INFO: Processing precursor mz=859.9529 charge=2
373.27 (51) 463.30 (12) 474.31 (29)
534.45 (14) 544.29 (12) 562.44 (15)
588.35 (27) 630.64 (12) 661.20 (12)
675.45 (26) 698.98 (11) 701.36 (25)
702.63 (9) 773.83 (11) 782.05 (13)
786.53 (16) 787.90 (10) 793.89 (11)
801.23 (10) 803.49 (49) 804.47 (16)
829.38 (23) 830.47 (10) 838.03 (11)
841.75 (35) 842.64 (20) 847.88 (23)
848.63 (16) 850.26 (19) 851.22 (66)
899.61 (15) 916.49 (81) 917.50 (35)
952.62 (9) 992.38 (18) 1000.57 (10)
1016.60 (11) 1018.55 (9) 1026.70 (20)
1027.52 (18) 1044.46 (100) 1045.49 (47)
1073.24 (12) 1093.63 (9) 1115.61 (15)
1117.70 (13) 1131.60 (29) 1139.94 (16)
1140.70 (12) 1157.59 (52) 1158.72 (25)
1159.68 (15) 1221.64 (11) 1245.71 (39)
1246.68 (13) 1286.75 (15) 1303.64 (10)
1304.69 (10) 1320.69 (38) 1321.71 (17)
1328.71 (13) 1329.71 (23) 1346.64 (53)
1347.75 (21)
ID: VGLEYIQSQLNTPEK
Probability: 99%
Modified residues: none | Formula: C76H123N19O26 | Theoretical neutral mass: 1717.8887 Da | Error: +1.5 ppm | Explained intensity: 68% | Precursor neutral mass: 1717.891 Da | Order not shown by the fragments: V1-G2, L3-E4, P13-K15
Peak identities:
mz,ion
1044.46,y9
916.49,y8
851.22,precursor-H2O 2+
1346.64,b12
1157.59,y10
373.27,y3
803.49,b7
1045.49,y9 13C
1245.71,b11
1320.69,y11
917.50,y8 13C
1131.60,b10
474.31,y4
588.35,y5
675.45,b6
1158.72,y10 13C
701.36,y6
1329.71,b12-NH3
829.38,y7
1347.75,b12 13C
1321.71,y11 13C
804.47,b7 13C
562.44,b5
1246.68,b11 13C
782.05,y13 2+
1328.71,b12-H2O
544.29,b5-H2O
1000.57,b9-H2O
830.47,y7 13C
1303.64,y11-NH3
1018.55,b9

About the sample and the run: Species in the dataset: Bathymodiolus thermophilus and Bathymodiolus azoricus. The proteins underwent trypsin digestion. Fragment masses are of low resolution, good to about 0.5 m/z.